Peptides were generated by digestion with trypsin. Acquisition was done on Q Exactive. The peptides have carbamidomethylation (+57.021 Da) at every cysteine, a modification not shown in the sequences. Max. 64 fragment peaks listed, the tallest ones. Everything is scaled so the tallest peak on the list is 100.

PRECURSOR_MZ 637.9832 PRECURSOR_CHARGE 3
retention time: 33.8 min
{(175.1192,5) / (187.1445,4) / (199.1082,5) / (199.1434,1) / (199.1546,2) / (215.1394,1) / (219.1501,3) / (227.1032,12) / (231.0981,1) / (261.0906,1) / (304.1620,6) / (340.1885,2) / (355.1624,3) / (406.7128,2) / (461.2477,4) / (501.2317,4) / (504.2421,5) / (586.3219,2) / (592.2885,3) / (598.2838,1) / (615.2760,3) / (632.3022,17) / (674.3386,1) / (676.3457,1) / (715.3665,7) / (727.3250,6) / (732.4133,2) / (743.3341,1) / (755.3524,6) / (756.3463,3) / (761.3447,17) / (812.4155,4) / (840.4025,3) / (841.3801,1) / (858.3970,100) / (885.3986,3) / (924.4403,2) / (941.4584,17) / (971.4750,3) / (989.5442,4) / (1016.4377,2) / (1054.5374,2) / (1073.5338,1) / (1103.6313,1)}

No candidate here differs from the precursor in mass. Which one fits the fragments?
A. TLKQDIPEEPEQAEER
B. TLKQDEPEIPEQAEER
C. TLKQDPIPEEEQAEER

B

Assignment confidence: 99%
Ion assignments: y1 = 175.1192 | a2 = 187.1445 | int(EP-CO) = 199.1082 | b2 = 215.1394 | int(EP) = 227.1032 | y2 = 304.1620 | int(PEI) = 340.1885 | int(PEQ) = 355.1624 | b7++ = 406.7128 | int(KQDE) = 501.2317 | y4 = 504.2421 | b5 = 586.3219 | y5-NH3 = 615.2760 | y5 = 632.3022 | b6 = 715.3665 | y6-H2O = 743.3341 | y6 = 761.3447 | b7 = 812.4155 | y14-H2O++ = 840.4025 | y7 = 858.3970 | b8-NH3 = 924.4403 | b8 = 941.4584 | y8 = 971.4750 | b9 = 1054.5374